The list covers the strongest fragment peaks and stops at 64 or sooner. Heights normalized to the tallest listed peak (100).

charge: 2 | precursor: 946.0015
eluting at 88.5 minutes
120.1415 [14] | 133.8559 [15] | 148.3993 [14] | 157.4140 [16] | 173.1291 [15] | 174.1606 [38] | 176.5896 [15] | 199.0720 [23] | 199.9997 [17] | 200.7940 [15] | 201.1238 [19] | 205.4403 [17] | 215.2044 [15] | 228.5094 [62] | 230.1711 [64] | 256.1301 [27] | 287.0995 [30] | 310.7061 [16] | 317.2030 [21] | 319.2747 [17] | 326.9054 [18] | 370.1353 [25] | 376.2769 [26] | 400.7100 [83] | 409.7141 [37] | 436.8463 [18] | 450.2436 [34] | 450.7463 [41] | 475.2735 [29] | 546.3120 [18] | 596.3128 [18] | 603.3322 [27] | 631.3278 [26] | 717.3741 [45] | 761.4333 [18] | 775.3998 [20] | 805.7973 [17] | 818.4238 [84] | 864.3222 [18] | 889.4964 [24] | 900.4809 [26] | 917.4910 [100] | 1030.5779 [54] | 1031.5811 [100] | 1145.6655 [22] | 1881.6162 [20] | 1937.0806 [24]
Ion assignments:
317.2030,b1 +(tmt)-S
475.2735,b3 +SA
546.3120,b4 +A
603.3322,b5 +G
717.3741,b6 +N
818.4238,b7 +T
917.4910,b8 +V
1030.5779,b9 +I
889.4964,a8
287.0995,internal-GGGD
230.1711,intact tag
Best match: (tmt)-SSAAGNTVIIGGGDTATVA
Confidence: probable, 90%
Also possible: none close
Molecular formula: C76[13C]4H136N21[15N]O30 | Mass error: -0.7 ppm | Explained intensity: 34% | Protein: Phosphoglycerate kinase (PGK1, P00560) | Position in protein: 360-378 | Species: Saccharomyces cerevisiae | Specificity: one end was not made by the enzyme | Residues the ladder does not order: S2-A3, I10-A19

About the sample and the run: Derived from Saccharomyces cerevisiae. Recorded for this sample: strain: BY4743 (diploid); material: isolated nuclei. Protein cleavage by trypsin. These spectra were measured on Q Exactive.